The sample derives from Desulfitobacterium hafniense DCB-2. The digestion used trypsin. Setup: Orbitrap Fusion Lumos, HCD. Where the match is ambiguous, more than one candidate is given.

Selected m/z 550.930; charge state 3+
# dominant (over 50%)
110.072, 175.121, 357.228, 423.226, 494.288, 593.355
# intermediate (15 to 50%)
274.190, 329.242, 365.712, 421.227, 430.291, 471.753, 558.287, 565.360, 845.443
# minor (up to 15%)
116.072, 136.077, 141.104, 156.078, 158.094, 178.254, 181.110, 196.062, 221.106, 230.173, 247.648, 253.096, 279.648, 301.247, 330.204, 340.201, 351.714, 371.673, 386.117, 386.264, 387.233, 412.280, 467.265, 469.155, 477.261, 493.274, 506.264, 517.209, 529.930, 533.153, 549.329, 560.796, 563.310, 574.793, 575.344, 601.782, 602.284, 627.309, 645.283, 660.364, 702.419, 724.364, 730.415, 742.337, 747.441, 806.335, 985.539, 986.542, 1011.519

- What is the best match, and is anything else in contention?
  (tmt)-VTYHDPC(triox)HM(ox)VR (prob. 90%)

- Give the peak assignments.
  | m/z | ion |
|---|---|
| 110.072 | imm H |
| 136.077 | imm Y |
| 158.094 | y1-NH3 |
| 175.121 | y1 |
| 230.173 | whole tag |
| 247.648 | y4-CH4SO++ |
| 253.096 | int. HD |
| 274.190 | y2 |
| 279.648 | y4++ |
| 301.247 | a1 |
| 329.242 | b1 |
| 357.228 | y3-CH4SO |
| 365.712 | b4++ |
| 386.117 | int. PC(triox)H |
| 412.280 | b2-H2O |
| 421.227 | y3 |
| 423.226 | b5++ |
| 430.291 | b2 |
| 471.753 | b6++ |
| 494.288 | y4-CH4SO |
| 517.209 | int. TYHD |
| 533.153 | int. PC(triox)HM(ox) |
| 558.287 | y4 |
| 565.360 | a3 |
| 575.344 | b3-H2O |
| 593.355 | b3 |
| 645.283 | y5-CH4SO |
| 702.419 | a4 |
| 730.415 | b4 |
| 742.337 | y6-CH4SO |
| 806.335 | y6 |
| 845.443 | b5 |

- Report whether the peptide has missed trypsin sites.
  None.

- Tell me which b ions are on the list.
  b1, b2, b3, b4, b5 and b6.

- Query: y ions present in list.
  y1, y2, y3, y4 and y6.